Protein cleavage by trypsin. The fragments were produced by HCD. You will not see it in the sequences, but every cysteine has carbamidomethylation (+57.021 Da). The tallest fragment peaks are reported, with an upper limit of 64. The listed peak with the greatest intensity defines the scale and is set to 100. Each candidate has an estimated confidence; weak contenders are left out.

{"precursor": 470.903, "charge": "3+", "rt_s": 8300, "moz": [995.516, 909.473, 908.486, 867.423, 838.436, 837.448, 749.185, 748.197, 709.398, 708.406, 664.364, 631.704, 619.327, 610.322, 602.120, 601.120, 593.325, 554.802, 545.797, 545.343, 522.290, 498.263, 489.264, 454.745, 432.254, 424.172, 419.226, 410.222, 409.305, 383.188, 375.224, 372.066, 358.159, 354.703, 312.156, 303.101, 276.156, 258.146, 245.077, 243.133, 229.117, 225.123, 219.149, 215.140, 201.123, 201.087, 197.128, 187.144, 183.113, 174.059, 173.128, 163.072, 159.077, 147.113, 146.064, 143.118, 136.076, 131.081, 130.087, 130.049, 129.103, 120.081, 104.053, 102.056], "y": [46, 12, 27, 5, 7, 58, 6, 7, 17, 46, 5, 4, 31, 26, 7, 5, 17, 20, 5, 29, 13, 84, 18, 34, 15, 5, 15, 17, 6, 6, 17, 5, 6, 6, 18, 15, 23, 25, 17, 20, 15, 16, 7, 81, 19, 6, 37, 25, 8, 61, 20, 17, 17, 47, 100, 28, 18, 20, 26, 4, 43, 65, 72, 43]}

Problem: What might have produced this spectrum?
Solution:
- [Acetyl]-MELSAEYLREK	almost certain, 99%

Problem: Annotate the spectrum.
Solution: imm. E = 102.056, imm. M = 104.053, y1-H2O = 129.103, y1-NH3 = 130.087, SA-CO internal = 131.081, imm. Y = 136.076, a1 = 146.064, y1 = 147.113, SA internal = 159.077, LS-CO internal = 173.128, b1 = 174.059, LS-H2O internal = 183.113, AE internal = 201.087, LS internal = 201.123, EL-CO internal = 215.140, EL-H2O internal = 225.123, EL internal = 243.133, y2-H2O = 258.146, y2 = 276.156, b2 = 303.101, y5(2+) = 354.703, y6-H2O(2+) = 410.222, y6(2+) = 419.226, y3 = 432.254, y7(2+) = 454.745, y8-H2O(2+) = 489.264, y8(2+) = 498.263, y4 = 545.343, y9-H2O(2+) = 545.797, y9(2+) = 554.802, y10-H2O(2+) = 610.322, y10(2+) = 619.327, y5 = 708.406, y6 = 837.448, y7 = 908.486, y8 = 995.516

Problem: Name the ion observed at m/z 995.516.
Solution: m/z 995.516 is identified as y8, representing the last 8 residues (SAEYLREK), charge 1+.

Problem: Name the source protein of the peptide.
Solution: BolA-like protein 2 (BOLA2, Q9H3K6), residues 1 to 11.

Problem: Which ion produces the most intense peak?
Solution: m/z 146.064 is labelled a1, which refers to the first residue (M), charge 1+, minus CO.

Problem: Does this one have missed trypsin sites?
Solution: Yes: after R9 (1 in all).